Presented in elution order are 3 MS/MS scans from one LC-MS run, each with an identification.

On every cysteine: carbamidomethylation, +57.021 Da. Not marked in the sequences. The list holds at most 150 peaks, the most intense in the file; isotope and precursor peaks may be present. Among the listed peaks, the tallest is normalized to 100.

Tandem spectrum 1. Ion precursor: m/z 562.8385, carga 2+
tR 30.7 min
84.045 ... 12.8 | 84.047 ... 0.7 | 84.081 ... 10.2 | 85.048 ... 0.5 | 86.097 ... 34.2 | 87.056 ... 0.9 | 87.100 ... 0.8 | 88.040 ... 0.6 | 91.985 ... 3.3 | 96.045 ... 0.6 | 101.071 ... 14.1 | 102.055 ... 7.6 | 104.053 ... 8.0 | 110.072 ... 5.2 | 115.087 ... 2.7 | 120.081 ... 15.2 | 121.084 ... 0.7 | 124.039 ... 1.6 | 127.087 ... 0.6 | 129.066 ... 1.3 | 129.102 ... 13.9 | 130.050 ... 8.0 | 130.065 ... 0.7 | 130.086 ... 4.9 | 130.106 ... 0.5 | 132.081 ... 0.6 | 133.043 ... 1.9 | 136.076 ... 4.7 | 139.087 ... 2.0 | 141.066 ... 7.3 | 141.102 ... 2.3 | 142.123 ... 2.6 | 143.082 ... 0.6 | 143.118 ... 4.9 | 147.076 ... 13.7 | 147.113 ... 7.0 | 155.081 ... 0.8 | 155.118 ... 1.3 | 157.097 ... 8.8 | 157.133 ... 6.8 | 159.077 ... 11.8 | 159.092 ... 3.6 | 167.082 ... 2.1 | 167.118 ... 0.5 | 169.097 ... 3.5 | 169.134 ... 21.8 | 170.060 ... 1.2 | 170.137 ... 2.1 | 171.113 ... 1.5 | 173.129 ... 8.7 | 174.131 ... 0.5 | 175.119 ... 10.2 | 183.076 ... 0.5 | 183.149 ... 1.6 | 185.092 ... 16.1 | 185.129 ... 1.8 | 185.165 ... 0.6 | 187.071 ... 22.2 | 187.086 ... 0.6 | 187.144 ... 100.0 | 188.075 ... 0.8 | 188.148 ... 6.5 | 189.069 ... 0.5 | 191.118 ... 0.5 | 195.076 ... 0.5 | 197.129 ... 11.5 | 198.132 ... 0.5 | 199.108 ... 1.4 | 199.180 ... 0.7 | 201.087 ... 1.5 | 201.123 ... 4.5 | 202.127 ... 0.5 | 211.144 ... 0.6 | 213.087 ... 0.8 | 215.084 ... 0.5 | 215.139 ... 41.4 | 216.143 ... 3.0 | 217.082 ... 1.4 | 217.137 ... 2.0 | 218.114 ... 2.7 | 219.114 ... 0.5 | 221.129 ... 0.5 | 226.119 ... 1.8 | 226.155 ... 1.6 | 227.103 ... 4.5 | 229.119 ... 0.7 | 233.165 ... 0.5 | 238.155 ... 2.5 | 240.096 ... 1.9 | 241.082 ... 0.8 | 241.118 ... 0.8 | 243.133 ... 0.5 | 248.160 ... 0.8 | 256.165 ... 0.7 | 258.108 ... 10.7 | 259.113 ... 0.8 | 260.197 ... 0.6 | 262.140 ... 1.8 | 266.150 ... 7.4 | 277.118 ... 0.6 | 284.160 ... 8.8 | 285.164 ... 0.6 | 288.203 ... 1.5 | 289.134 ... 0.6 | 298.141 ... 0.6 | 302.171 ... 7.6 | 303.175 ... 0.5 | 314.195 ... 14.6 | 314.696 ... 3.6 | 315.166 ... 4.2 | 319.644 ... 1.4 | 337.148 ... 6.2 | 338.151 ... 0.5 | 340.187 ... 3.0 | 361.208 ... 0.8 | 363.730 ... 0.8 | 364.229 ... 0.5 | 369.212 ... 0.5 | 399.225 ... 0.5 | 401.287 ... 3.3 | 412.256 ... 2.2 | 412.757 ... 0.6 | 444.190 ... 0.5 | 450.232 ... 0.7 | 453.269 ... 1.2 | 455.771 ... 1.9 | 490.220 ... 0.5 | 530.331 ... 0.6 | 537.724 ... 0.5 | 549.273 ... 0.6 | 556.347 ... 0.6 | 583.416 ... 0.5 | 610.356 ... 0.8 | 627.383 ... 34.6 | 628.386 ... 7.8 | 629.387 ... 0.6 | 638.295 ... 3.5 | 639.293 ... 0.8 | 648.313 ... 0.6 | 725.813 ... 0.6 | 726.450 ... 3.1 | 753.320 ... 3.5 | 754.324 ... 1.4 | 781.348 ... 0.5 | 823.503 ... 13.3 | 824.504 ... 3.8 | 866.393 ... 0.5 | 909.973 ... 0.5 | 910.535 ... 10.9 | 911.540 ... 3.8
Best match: TLSPVPELLR - 0.99
Cleavages seen: 8 of 9
What each peak is: 187.144 (a2); 215.139 (b2); 627.383 (y5); 86.097 (imm L/I); 185.092 (int. SP); 314.195 (y5++); 823.503 (y7); 84.045 (imm E-H2O); 197.129 (b2-H2O); 910.535 (y8); 175.119 (y1); 157.097 (int. SP-CO); 284.160 (b3-H2O); 173.129 (int. LS-CO); 628.386 (y5 isotope); 102.055 (imm E); 302.171 (b3); 188.148 (a2 isotope); 201.123 (int. LS); 227.103 (int. PE); 824.504 (y7 isotope); 911.540 (y8 isotope); 314.696 (y5++ isotope); 401.287 (y3); 726.450 (y6); 340.187 (int. PEL); 216.143 (b2 isotope); 412.256 (y7++); 167.082 (int. SP-H2O); 455.771 (y8++); 288.203 (y2); 199.108 (int. PE-CO); 453.269 (int. PELL); 363.730 (y6++); 87.100 (imm L/I isotope); 610.356 (y5-NH3); 530.331 (y4); 629.387 (y5 2nd isotope); 412.757 (y7++ isotope); 285.164 (b3-H2O isotope); 399.225 (b4); 243.133 (int. EL); 364.229 (y6++ isotope); 174.131 (int. LS-CO isotope); 85.048 (imm E-H2O isotope); 303.175 (b3 isotope); 202.127 (int. LS isotope); 198.132 (b2-H2O isotope)

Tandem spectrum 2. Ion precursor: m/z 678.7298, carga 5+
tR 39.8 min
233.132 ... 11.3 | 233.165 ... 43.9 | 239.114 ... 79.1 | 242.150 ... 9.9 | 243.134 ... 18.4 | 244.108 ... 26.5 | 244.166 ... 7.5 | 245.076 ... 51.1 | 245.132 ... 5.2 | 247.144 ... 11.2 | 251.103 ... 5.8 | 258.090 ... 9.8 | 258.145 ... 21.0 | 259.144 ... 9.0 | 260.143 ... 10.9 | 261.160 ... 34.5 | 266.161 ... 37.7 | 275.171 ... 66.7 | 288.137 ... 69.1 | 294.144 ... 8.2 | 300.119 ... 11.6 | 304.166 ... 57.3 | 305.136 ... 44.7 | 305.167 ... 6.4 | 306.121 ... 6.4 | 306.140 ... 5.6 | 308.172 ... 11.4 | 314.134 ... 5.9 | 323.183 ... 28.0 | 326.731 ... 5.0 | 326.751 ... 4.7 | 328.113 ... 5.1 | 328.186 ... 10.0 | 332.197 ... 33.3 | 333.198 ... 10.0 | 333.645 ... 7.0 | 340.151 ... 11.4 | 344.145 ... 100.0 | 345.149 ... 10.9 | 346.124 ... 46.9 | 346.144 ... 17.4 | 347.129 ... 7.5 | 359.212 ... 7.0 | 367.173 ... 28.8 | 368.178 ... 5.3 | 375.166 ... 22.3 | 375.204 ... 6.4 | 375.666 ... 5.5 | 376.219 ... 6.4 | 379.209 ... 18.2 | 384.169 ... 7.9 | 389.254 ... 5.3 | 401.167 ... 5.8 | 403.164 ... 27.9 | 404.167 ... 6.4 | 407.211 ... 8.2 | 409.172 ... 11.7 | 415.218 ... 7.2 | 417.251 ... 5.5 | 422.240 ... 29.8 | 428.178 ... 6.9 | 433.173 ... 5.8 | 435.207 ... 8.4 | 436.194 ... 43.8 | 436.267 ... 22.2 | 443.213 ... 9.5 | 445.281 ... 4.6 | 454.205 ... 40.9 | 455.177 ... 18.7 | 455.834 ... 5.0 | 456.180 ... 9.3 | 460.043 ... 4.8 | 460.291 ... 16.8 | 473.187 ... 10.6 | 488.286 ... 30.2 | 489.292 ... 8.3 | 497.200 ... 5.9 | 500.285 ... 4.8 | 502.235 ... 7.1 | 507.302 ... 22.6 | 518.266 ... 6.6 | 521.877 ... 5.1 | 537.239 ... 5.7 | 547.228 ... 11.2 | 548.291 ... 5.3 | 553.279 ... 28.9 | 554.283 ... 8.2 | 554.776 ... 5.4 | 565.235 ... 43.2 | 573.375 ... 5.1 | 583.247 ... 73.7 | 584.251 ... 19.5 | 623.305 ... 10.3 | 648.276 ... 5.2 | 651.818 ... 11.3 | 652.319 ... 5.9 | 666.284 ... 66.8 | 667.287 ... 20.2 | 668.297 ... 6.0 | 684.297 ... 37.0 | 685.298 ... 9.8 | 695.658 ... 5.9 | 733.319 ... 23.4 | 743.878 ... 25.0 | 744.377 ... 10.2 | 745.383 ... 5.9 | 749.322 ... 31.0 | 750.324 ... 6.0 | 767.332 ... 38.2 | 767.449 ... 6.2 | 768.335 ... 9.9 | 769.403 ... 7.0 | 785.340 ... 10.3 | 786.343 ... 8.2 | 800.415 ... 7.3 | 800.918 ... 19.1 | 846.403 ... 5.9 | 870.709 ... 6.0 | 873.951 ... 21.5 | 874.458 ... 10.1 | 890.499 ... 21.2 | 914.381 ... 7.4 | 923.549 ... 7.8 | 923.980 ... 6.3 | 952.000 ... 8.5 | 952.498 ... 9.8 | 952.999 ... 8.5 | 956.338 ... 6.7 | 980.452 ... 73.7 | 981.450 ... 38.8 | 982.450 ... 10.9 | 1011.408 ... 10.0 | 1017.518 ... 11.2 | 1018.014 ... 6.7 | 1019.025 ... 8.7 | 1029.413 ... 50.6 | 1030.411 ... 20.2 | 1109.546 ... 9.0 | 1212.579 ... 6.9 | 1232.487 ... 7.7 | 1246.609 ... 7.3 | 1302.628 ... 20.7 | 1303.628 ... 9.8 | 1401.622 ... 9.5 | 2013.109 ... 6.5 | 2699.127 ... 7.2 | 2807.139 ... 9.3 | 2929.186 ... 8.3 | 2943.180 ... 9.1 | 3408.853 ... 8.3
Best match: HTQSETTEDLDVMGVFIAIGHKPNTDMFAGK - 0.99
Cleavages seen: 20 of 30
What each peak is: 344.145 (int. DLD); 239.114 (b2); 583.247 (b5); 980.452 (y9); 288.137 (int. VMG); 666.284 (b6-H2O); 275.171 (y3); 304.166 (int. GVF); 245.076 (int. ED); 1029.413 (b9); 346.124 (int. TED); 233.165 (int. FI-CO); 436.194 (b4-H2O); 565.235 (b5-H2O); 454.205 (b4); 981.450 (y9 isotope); 767.332 (b7-H2O); 266.161 (int. HK); 684.297 (b6); 261.160 (int. FI); 332.197 (int. FIA); 422.240 (y4); 553.279 (y5); 367.173 (b3); 323.183 (int. GHK); 403.164 (int. DVMG); 743.878 (y14++); 436.267 (int. IGHK); 873.951 (y16++); 258.145 (y3-NH3); 1302.628 (y12); 667.287 (b6-H2O isotope); 1030.411 (b9 isotope); 584.251 (b5 isotope); 379.209 (int. AIGH); 346.144 (int. DVM); 308.172 (int. IGH); 651.818 (y12++); 1017.518 (y19++); 247.144 (int. VF); 345.149 (int. DLD isotope); 982.450 (y9 2nd isotope); 473.187 (int. EDLD); 623.305 (y11++); 785.340 (b7); 744.377 (y14++ isotope); 874.458 (y16++ isotope); 328.186 (int. LDV); 333.198 (int. FIA isotope); 1011.408 (b9-H2O); 768.335 (b7-H2O isotope); 242.150 (int. AIG); 685.298 (b6 isotope); 952.498 (y18++ isotope); 1303.628 (y12 isotope); 443.213 (int. DLDV); 952.000 (y18++); 952.999 (y18++ 2nd isotope); 435.207 (int. MGVF); 786.343 (b7 isotope); 554.283 (y5 isotope); 384.169 (b7-H2O++); 347.129 (int. TED isotope); 914.381 (b8); 800.415 (y15++); 333.645 (b6-H2O++); 428.178 (int. PNTD); 1018.014 (y19++ isotope); 404.167 (int. DVMG isotope); 305.167 (int. GVF isotope); 652.319 (y12++ isotope); 417.251 (int. GVFI); 554.776 (y10++); 368.178 (b3 isotope); 328.113 (int. TED-H2O); 445.281 (int. FIAI)

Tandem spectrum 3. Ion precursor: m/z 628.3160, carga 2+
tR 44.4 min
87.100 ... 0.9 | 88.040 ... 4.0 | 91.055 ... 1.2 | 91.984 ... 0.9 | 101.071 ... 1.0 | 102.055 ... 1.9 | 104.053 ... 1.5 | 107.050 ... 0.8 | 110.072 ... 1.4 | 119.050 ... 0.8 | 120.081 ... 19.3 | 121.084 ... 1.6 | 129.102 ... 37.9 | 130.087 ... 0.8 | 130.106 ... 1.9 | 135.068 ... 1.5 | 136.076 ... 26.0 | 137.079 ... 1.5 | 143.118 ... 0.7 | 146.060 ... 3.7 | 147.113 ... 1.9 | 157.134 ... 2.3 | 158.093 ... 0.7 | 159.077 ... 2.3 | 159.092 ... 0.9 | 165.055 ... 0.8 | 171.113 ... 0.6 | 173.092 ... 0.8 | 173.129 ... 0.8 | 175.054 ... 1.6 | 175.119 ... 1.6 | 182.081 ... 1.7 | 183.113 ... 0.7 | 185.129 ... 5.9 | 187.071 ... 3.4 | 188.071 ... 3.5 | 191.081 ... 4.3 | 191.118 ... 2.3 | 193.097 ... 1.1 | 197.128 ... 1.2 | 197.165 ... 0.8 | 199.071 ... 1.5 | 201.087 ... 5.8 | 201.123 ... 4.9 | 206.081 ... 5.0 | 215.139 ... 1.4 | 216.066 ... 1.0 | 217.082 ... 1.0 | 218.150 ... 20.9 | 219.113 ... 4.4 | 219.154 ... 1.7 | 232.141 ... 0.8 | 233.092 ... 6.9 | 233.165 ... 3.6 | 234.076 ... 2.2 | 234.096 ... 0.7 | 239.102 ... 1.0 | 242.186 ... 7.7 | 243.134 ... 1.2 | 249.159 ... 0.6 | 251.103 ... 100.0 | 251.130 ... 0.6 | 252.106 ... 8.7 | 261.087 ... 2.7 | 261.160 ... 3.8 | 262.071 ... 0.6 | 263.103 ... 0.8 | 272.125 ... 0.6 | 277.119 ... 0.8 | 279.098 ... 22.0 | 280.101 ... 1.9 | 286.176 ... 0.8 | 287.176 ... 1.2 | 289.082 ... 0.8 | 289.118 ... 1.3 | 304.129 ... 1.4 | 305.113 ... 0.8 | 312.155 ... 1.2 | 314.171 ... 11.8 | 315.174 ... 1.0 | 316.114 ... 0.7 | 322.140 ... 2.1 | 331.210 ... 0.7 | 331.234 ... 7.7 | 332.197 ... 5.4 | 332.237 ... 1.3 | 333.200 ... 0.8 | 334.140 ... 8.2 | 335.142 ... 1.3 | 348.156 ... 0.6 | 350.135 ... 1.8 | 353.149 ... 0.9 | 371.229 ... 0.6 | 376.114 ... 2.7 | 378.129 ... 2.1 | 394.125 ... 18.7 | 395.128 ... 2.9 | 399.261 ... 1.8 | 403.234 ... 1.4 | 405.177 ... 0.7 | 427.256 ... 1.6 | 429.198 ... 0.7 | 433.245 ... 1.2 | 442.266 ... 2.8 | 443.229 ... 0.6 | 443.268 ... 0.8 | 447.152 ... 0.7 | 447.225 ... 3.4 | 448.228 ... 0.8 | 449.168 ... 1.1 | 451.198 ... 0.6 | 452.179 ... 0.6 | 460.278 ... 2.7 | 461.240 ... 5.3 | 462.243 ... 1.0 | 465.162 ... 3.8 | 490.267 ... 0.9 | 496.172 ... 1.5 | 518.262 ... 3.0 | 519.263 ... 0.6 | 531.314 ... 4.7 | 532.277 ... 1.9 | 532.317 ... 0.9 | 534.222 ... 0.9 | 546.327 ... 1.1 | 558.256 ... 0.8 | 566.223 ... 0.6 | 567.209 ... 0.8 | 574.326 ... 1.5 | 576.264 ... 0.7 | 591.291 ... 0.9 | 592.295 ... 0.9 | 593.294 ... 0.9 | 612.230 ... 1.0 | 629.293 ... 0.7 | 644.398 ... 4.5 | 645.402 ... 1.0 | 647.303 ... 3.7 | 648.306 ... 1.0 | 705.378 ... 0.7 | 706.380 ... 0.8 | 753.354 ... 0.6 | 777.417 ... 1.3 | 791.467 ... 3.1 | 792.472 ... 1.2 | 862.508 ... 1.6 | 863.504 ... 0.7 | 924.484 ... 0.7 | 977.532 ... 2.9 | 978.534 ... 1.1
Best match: DYDAFLAEIKA - 0.99
Cleavages seen: 8 of 10
What each peak is: 251.103 (a2); 136.076 (imm Y); 279.098 (b2); 218.150 (y2); 120.081 (imm F); 394.125 (b3); 314.171 (int. LAE); 252.106 (a2 isotope); 334.140 (int. DAF); 331.234 (y3); 242.186 (int. IK); 185.129 (int. LA); 201.087 (int. AE); 332.197 (int. AFL); 461.240 (int. FLAE); 201.123 (y2-NH3); 531.314 (y5); 644.398 (y6); 219.113 (int. AF); 88.040 (a1); 261.160 (int. FL); 465.162 (b4); 233.165 (int. FL-CO); 447.225 (int. DAFL); 187.071 (int. DA); 791.467 (y7); 977.532 (y9); 395.128 (b3 isotope); 442.266 (y4-H2O); 376.114 (b3-H2O); 460.278 (y4); 261.087 (b2-H2O); 191.118 (int. AF-CO); 157.134 (int. LA-CO); 159.077 (int. DA-CO); 102.055 (imm E); 280.101 (b2 isotope); 350.135 (int. YDA); 219.154 (y2 isotope); 427.256 (int. LAEI); 862.508 (y8); 121.084 (imm F isotope); 137.079 (imm Y isotope); 215.139 (int. EI-CO); 403.234 (int. AFLA); 332.237 (y3 isotope); 335.142 (int. DAF isotope); 792.472 (y7 isotope); 243.134 (int. EI); 978.534 (y9 isotope); 315.174 (int. LAE isotope); 645.402 (y6 isotope); 462.243 (int. FLAE isotope); 612.230 (b5); 532.317 (y5 isotope); 173.092 (int. AE-CO); 448.228 (int. DAFL isotope); 333.200 (int. AFL isotope); 443.268 (y4-H2O isotope); 447.152 (b4-H2O); 863.504 (y8 isotope); 371.229 (int. EIK)

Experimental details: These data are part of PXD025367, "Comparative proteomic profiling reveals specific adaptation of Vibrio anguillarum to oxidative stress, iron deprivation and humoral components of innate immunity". Taxonomy: Vibrio anguillarum. Cultures in LB with 2% salt (LBs20) at 25°C harvested at several OD600 values or grown in M9va with salmon serum; pellet and secretome separated, bead homogenization, TCA precipitation, trypsin digestion, nanoLC-MS/MS on Ultimate 3000 with Q Exactive. Peptides were generated by digestion with trypsin. Instrument: Q Exactive (fragmentation by HCD).